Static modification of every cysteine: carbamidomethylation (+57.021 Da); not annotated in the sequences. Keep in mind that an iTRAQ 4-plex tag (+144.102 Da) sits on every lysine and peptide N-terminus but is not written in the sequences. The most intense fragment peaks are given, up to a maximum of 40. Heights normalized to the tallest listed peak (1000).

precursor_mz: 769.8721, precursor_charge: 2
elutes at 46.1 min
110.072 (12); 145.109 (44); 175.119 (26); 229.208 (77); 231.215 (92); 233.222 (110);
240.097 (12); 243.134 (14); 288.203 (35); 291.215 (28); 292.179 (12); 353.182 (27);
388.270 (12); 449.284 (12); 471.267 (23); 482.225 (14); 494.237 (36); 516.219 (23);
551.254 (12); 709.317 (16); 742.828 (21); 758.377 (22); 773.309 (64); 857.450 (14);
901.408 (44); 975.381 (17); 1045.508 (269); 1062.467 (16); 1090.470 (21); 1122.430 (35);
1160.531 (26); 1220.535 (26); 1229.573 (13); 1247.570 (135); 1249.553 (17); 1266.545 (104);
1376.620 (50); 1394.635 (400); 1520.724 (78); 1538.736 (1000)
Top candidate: FSDGMVSAESAK with a sodium ion in place of a proton (+21.982 Da); the site is not settled
Probability correct: 0.90
Source protein: Leucine--tRNA ligase (leuS, Q5FAJ3); Neutral mass: 1537.730 Da
Ions assigned: 291.22 is y1; 449.28 is y3; 758.38 is y6; 857.45 is y7; 1045.51 is y9; 1160.53 is y10; 1247.57 is y11; 292.18 is b1; 494.24 is b3; 551.25 is b4; 1090.47 is b9; 1229.57 is y11-H2O; 1062.47 is a9; 1538.74 is parent; 145.11 is cleaved tag

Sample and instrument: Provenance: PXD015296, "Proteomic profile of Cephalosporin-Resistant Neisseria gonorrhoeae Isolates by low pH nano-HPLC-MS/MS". Material from Neisseria gonorrhoeae was analysed. Sample conditions: material: cells; medium: GC agar; time: 20 h growth; extract: whole-cell lysate, tryptic peptides; itraq channels: reference strain ATCC 49226 (114) and three cephalosporin-resistant clinical isolates (115, 116, 117). The proteins were cleaved with trypsin. MS/MS acquired on Q Exactive.